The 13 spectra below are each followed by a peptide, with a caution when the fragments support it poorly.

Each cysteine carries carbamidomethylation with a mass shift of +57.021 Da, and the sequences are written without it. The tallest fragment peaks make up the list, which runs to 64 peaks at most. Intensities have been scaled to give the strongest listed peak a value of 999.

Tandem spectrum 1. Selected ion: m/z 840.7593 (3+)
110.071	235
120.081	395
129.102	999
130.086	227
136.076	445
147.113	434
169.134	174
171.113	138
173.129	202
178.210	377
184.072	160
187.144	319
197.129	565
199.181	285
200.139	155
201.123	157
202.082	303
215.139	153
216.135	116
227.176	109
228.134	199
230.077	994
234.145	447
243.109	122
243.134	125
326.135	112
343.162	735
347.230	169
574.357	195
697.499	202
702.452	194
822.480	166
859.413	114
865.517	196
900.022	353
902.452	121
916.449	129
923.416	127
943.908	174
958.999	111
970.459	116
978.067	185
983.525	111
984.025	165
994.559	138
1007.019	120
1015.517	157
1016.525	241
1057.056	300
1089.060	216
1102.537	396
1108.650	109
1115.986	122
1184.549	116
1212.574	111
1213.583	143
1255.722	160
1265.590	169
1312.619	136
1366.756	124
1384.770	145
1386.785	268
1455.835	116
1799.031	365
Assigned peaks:
ion	m/z
imm F	120.081
y1-H2O+	129.102
y1-NH3+	130.086
imm Y	136.076
y1+	147.113
internal-LS-CO	173.129
internal-IL-CO	199.181
internal-NL-CO	200.139
internal-LS	201.123
a2+	202.082
internal-LE-CO	215.139
y2-H2O+	216.135
internal-IL	227.176
internal-NL	228.134
b2+	230.077
y2+	234.145
internal-LE	243.134
b3-NH3+	326.135
b3+	343.162
y3+	347.230
y5+	574.357
y6+	702.452
y7+	865.517
y16-CH4SO++	983.525
y16-CH4SO++ isotope	984.025
y8+	994.559
y16-NH3++	1007.019
y16++	1015.517
y17-CH4SO++	1057.056
y17++	1089.060
b9+	1102.537
b10+	1265.590
Rank 1: NDLFNLNRDYM(+15.99)LEYKNILSK via the M+1 peak (99%)
Theoretical neutral mass: 2518.2526 Da

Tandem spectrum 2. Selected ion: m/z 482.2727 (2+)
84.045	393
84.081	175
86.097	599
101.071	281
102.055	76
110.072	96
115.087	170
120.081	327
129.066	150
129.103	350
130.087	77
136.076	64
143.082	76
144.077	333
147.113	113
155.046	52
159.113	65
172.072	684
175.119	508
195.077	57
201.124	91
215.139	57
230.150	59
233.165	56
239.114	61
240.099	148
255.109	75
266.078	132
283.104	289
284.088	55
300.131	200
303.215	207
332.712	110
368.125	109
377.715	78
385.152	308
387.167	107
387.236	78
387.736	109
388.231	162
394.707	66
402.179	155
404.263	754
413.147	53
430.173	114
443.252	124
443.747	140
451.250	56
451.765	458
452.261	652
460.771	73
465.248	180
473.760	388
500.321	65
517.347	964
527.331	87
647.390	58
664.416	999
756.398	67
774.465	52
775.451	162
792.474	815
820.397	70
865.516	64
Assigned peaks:
ion	m/z
imm Q-NH3	84.045
imm K-NH3	84.081
imm L/I	86.097
imm Q	101.071
imm F	120.081
a1+	143.082
y1+	175.119
internal-LT	215.139
internal-TK	230.150
y2+	303.215
y5++	332.712
y3-NH3+	387.236
y6-H2O++	387.736
y6-NH3++	388.231
y3+	404.263
y4-NH3+	500.321
y4+	517.347
y5-NH3+	647.390
y5+	664.416
y6-H2O+	774.465
y6-NH3+	775.451
y6+	792.474
Rank 1: (+42.01)-QQFLTKR via the M+1 peak (55%); (+42.01)-Q(+0.98)QFLTKR (30%)

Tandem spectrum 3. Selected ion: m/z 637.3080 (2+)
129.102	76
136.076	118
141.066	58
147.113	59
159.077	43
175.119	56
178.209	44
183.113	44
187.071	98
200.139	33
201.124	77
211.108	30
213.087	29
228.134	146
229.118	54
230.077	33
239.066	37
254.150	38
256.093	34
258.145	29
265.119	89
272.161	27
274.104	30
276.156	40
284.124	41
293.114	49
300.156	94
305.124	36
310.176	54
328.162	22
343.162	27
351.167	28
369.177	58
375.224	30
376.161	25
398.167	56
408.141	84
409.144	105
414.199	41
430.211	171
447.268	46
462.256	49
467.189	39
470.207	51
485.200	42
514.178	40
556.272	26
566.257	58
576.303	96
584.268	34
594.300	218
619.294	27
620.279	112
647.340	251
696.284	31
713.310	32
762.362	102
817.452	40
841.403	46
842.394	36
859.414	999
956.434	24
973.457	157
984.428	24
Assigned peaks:
ion	m/z
y1-H2O+	129.102
y1+	147.113
a2+	159.077
b2+	187.071
internal-LN-CO	200.139
internal-DL-CO	201.124
internal-PN(+0.98)	213.087
internal-LN	228.134
internal-DL	229.118
y2-H2O+	258.145
a3+	272.161
y2+	276.156
internal-PN(+0.98)A	284.124
b3+	300.156
internal-DLN	343.162
y3+	375.224
internal-NPN(+0.98)A	398.167
b4+	414.199
y8++	430.211
y4+	462.256
internal-PN(+0.98)ANS	485.200
y5+	576.303
internal-PN(+0.98)ANSV	584.268
y6+	647.340
y7+	762.362
y8-H2O+	841.403
y8-NH3+	842.394
y8+	859.414
y9-NH3+	956.434
y9+	973.457
Rank 1: ADLNPN(+0.98)ANSVEK via the M+1 peak (99%)
Theoretical neutral mass: 1271.5994 Da

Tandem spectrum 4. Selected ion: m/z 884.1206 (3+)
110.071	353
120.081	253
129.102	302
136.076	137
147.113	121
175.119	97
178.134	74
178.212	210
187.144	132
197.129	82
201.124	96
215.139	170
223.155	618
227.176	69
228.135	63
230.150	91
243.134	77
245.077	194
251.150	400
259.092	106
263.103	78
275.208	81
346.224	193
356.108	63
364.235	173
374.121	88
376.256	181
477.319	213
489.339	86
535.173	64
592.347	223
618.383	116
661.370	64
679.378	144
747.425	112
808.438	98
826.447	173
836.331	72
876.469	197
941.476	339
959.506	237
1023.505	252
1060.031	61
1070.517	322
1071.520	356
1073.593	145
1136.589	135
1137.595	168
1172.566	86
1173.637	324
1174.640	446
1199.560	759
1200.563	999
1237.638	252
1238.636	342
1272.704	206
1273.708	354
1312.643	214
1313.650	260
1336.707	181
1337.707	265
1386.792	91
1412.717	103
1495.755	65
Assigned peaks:
ion	m/z
imm H	110.071
imm F	120.081
y1-H2O+	129.102
y1+	147.113
internal-TI-CO	187.144
internal-TI-H2O	197.129
internal-VT	201.124
internal-TI	215.139
a2+	223.155
internal-IL	227.176
internal-TK	230.150
internal-EI	243.134
internal-DE	245.077
b2+	251.150
internal-EE	259.092
internal-FD	263.103
y2+	275.208
b3-H2O+	346.224
internal-DEE-H2O	356.108
b3+	364.235
internal-DEE	374.121
y3+	376.256
b4+	477.319
y4+	489.339
internal-M(+15.99)EEE	535.173
b5+	592.347
y5+	618.383
b6-H2O+	661.370
b6+	679.378
y6+	747.425
b7-H2O+	808.438
b7+	826.447
y7+	876.469
b8+	941.476
y8-CH4SO+	959.506
y8+	1023.505
b9+	1070.517
b9+ isotope	1071.520
y9+	1136.589
y9+ isotope	1137.595
y10-CH4SO+	1173.637
y10-CH4SO+ isotope	1174.640
b10+	1199.560
b10+ isotope	1200.563
y10+	1237.638
y10+ isotope	1238.636
y11-CH4SO+	1272.704
y11-CH4SO+ isotope	1273.708
b11+	1312.643
b11+ isotope	1313.650
y11+	1336.707
y11+ isotope	1337.707
Rank 1: HILIDSFDEEIVTIM(+15.99)EEELTKK via the M+2 peak (99%)
Theoretical neutral mass: 2647.3303 Da

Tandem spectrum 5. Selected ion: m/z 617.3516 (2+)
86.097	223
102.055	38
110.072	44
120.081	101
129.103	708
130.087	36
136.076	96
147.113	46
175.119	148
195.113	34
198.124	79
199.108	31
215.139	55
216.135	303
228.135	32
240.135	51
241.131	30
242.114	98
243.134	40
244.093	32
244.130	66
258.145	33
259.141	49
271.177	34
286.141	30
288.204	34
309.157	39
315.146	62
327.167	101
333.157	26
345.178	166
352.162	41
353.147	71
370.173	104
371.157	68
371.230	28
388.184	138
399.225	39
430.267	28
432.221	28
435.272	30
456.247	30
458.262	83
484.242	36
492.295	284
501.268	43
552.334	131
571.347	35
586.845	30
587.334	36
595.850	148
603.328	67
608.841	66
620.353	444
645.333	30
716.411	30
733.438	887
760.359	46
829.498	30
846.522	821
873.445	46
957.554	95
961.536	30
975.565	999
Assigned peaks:
ion	m/z
imm L/I	86.097
a1+	102.055
imm F	120.081
y1+	175.119
internal-EI-CO	215.139
b2-H2O+	240.135
internal-EI	243.134
b2+	258.145
y2-NH3+	271.177
y2+	288.204
internal-QGF	333.157
internal-KEI	371.230
y3+	435.272
y4+	492.295
y9++	552.334
y5-NH3+	603.328
y5+	620.353
y6-NH3+	716.411
y6+	733.438
y7-NH3+	829.498
y7+	846.522
y8-H2O+	957.554
y8+	975.565
Rank 1: (+42.01)-SKEILQGFLR via the M+1 peak (90%)
Theoretical neutral mass: 1231.6925 Da

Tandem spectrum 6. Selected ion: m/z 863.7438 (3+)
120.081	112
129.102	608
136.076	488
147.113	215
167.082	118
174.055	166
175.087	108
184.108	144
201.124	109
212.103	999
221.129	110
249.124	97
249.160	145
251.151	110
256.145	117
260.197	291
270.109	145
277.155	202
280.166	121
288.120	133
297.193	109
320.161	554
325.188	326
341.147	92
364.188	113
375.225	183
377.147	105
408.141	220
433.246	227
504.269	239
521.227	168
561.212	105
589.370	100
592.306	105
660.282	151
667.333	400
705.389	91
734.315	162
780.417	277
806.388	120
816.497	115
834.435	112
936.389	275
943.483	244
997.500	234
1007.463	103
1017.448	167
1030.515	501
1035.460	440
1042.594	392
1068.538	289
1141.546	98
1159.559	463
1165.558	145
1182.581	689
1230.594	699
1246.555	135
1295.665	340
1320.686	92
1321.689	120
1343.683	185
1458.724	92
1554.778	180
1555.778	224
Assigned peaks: nothing assigned
Rank 1: unidentified

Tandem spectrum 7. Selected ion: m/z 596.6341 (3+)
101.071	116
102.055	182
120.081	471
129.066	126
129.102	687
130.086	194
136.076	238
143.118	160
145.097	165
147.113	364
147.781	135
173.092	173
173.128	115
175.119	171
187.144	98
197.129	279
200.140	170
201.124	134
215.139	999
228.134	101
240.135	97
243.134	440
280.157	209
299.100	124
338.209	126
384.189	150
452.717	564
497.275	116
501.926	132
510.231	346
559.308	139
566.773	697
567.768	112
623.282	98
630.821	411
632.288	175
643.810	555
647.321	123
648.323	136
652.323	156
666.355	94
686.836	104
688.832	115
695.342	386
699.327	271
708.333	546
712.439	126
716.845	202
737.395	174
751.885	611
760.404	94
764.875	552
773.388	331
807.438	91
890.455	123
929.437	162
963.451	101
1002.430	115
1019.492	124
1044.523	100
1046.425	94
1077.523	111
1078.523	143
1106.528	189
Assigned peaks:
ion	m/z
imm E	102.055
y1+	175.119
y4++	280.157
y7++	452.717
y8++	510.231
y4+	559.308
y9++	566.773
y10++	630.821
y11-NH3++	686.836
y11++	695.342
y12++	751.885
y8-NH3+	1002.430
Rank 1: (+42.01)-EILEKLDTEDNNRR via the M+1 peak (90%)
Theoretical neutral mass: 1785.8857 Da

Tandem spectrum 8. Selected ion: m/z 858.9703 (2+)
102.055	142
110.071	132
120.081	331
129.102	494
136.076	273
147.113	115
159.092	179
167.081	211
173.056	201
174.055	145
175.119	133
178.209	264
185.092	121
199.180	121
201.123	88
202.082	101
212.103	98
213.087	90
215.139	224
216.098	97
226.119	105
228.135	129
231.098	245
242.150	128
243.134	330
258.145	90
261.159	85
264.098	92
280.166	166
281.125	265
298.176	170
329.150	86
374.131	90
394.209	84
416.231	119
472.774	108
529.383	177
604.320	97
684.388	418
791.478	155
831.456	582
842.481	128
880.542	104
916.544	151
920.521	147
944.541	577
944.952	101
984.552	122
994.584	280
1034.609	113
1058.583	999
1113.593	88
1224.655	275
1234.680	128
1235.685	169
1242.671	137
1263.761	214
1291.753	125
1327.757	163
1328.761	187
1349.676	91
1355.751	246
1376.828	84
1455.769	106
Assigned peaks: nothing assigned
Rank 1: none found

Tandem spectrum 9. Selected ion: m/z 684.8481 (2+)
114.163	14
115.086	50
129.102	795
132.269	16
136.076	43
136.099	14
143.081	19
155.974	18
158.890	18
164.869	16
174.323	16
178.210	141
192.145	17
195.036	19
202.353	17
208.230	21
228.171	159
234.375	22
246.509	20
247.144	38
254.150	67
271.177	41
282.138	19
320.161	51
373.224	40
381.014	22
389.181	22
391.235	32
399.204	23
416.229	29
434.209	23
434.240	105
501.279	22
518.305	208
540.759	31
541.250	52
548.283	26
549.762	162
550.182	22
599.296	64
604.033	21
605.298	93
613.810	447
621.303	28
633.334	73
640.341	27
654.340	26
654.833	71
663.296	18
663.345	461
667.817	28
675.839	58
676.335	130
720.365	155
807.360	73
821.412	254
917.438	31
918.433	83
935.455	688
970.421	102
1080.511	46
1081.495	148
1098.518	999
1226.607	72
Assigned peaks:
ion	m/z
y1-H2O+	129.102
imm Y	136.076
y4-NH3+	501.279
y4+	518.305
y9-H2O++	540.759
y9-NH3++	541.250
y9++	549.762
y10-NH3++	605.298
y10++	613.810
y5+	633.334
precursor-NH3++	675.839
precursor-NH3++ isotope	676.335
y6+	720.365
y7+	821.412
y8-H2O+	917.438
y8-NH3+	918.433
y8+	935.455
y9-H2O+	1080.511
y9-NH3+	1081.495
y9+	1098.518
y10+	1226.607
Rank 1: (+42.01)-VKYNTSDSQRK via the M+1 peak (90%)
Theoretical neutral mass: 1366.6841 Da

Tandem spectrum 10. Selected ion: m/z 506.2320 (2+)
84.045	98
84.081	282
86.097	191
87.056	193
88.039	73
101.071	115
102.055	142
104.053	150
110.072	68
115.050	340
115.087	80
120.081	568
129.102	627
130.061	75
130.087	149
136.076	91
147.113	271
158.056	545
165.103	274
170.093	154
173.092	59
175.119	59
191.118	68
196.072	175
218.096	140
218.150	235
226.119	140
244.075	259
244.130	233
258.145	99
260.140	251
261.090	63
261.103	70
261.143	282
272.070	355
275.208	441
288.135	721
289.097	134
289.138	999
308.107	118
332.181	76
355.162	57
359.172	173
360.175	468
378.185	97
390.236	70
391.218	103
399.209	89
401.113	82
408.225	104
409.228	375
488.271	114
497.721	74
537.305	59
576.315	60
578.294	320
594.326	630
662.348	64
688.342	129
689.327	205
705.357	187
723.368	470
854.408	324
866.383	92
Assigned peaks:
ion	m/z
imm E-H2O	84.045
imm K-NH3	84.081
imm N	87.056
imm D	88.039
imm E	102.055
imm M	104.053
imm F	120.081
y1-H2O+	129.102
y1-NH3+	130.087
y1+	147.113
y2+	275.208
y3+	390.236
y4+	537.305
y5-H2O+	576.315
y5+	594.326
y6-H2O+	705.357
y6+	723.368
y7+	854.408
Rank 1: (+42.01)-NMEGFDKK via the M+1 peak (70%); (+42.01)-N(+0.98)MEGFDKK (20%)

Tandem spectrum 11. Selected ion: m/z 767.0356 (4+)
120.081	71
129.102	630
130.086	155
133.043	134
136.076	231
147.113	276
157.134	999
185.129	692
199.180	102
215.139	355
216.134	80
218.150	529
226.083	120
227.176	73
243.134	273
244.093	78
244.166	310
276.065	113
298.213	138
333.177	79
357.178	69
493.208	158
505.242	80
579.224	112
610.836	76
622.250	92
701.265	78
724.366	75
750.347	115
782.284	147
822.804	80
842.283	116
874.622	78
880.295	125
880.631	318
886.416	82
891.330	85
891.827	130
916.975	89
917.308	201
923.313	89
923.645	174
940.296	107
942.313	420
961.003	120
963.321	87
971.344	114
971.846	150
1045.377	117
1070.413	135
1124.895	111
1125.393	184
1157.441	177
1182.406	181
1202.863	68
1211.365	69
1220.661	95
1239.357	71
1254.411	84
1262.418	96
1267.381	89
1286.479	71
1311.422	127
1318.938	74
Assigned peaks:
ion	m/z
imm F	120.081
y1-H2O+	129.102
y1-NH3+	130.086
imm C(cam)	133.043
y1+	147.113
a2+	157.134
b2+	185.129
internal-LL-CO	199.180
internal-LE-CO	215.139
internal-SK	216.134
y2+	218.150
internal-EN-H2O	226.083
internal-LL	227.176
internal-LE	243.134
internal-EN	244.093
internal-N(+0.98)C	276.065
b3+	298.213
y3+	333.177
y4+	493.208
y9++	579.224
y5+	622.250
y6+	782.284
y13++	822.804
y20+++	880.295
y20+++ isotope	880.631
y14++	891.330
y14++ isotope	891.827
y21+++	923.313
y21+++ isotope	923.645
y7+	942.313
y22+++	961.003
y15++	971.344
y15++ isotope	971.846
y8+	1070.413
y17++	1124.895
y17++ isotope	1125.393
y9+	1157.441
y18++	1182.406
y19++	1262.418
y10+	1286.479
y20-NH3++	1311.422
Rank 1: ALLEN(+0.98)CDCFCHDENESKCCECDAK (55%); ALLENCDCFCHDEN(+0.98)ESKCCECDAK (30%); ALLENCDCFCHDENESKCCECDAK via the M+1 peak (15%)

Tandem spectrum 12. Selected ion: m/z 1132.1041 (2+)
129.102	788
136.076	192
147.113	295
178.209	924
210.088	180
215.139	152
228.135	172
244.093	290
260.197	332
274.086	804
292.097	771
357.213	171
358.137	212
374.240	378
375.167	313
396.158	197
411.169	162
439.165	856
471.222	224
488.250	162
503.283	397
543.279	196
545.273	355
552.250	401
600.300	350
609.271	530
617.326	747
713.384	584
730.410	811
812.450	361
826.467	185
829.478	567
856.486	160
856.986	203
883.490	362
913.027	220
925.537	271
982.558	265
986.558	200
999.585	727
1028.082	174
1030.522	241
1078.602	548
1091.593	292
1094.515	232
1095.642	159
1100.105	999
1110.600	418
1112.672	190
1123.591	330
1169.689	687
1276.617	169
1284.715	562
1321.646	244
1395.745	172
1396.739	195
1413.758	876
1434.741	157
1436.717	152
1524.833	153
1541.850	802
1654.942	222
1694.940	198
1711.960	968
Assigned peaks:
ion	m/z
y1-H2O+	129.102
y1+	147.113
internal-LN	228.135
internal-NE	244.093
y2+	260.197
y3-NH3+	357.213
internal-NEN	358.137
y3+	374.240
internal-LNEN	471.222
y4+	503.283
y5-NH3+	600.300
y5+	617.326
y6-NH3+	713.384
y6+	730.410
y7-NH3+	812.450
y7+	829.478
y16++	856.486
y16++ isotope	856.986
y17++	913.027
y8-NH3+	925.537
y9-NH3+	982.558
y18++	986.558
y9+	999.585
y10-NH3+	1095.642
y10+	1112.672
y11+	1169.689
y12+	1284.715
y13-H2O+	1395.745
y13-NH3+	1396.739
y13+	1413.758
y14-NH3+	1524.833
y14+	1541.850
y15+	1654.942
y16-NH3+	1694.940
y16+	1711.960
Rank 1: (+42.01)-TM(+15.99)FLGLKEDGLGLVLNENLK via the M+1 peak (99%)
Theoretical neutral mass: 2261.1977 Da

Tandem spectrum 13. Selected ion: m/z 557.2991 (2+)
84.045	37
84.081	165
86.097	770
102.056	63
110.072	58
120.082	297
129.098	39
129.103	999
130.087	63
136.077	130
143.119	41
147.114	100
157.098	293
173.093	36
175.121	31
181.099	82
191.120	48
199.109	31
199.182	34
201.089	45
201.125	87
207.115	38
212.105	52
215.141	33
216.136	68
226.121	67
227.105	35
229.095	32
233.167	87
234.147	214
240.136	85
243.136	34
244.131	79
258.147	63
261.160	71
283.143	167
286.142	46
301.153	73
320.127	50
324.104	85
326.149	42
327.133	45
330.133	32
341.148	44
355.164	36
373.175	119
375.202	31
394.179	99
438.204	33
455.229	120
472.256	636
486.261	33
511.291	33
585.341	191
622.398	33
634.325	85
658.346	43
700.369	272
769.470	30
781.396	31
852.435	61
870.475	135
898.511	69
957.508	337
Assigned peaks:
ion	m/z
imm K-NH3	84.081
imm L/I	86.097
y1-H2O+	129.103
y1-NH3+	130.087
y1+	147.114
a2+	215.141
internal-SGI-H2O	240.136
b2+	243.136
y2-NH3+	244.131
internal-SGI	258.147
y2+	261.160
internal-GID	286.142
internal-PNN	326.149
internal-SGID	373.175
y3+	375.202
y4-NH3+	455.229
y4+	472.256
y5+	585.341
y6+	700.369
y8+	870.475
y9+	957.508
Rank 1: (+42.01)-ISGIDLPNNK via the M+1 peak (90%)
Theoretical neutral mass: 1111.5873 Da

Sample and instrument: Origin (species): Borreliella burgdorferi. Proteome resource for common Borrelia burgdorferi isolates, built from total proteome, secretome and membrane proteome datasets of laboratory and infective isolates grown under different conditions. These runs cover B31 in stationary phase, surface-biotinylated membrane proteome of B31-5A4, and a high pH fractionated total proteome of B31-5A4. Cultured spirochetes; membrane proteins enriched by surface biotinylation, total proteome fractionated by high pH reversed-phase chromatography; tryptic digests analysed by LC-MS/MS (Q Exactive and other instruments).